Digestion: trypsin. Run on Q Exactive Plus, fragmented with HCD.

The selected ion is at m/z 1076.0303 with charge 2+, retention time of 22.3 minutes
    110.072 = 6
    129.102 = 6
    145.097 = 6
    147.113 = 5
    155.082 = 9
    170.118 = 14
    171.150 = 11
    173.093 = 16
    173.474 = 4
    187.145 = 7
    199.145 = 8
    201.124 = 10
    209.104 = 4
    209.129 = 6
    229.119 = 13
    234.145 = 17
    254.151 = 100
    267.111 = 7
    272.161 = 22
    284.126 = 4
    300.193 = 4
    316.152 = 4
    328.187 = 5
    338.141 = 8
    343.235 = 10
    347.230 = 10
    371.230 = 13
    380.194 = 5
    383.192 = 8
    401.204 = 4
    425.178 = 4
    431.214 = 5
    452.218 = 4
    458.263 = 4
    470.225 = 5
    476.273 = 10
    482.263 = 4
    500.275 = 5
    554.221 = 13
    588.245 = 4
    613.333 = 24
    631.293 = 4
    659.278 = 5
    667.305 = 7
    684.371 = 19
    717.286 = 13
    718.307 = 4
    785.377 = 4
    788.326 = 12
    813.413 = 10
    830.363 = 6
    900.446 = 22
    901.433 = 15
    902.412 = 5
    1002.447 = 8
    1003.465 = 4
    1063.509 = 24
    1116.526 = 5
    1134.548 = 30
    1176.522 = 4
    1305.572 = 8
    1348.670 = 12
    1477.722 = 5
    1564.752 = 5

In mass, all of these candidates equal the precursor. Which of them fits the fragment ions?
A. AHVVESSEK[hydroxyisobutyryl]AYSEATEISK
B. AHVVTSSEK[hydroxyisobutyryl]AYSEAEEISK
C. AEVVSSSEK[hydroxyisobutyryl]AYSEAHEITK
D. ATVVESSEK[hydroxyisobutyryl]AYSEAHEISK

ATVVESSEK[hydroxyisobutyryl]AYSEAHEISK, option D. Counting the matched b and y ions gives 5 for A, 5 for B, 1 for C and 17 for D.

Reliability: fairly confident
Fragment annotation:
110.07  imm H
129.10  y1-18
145.10  a2
147.11  y1
155.08  b2-18
171.15  int(VV-28)
173.09  b2
199.15  int(VV)
201.12  int(TV)
209.10  int(AH)
229.12  int(VE)
234.15  y2
254.15  b3-18
267.11  int(HE)
272.16  b3
300.19  int(TVV)
316.15  int(VES)
328.19  int(VVE)
343.24  a4
347.23  y3
371.23  b4
380.19  int(HEI)
425.18  int(SEAH)
431.21  int(SEK[hydroxyisobutyryl])
458.26  y4-18
476.27  y4
482.26  b5-18
500.28  b5
613.33  y5
684.37  y6
785.38  b8-18
813.41  y7
900.45  y8
1063.51  y9
1116.53  y10-18
1134.55  y10
1348.67  y11
1477.72  y12
1564.75  y13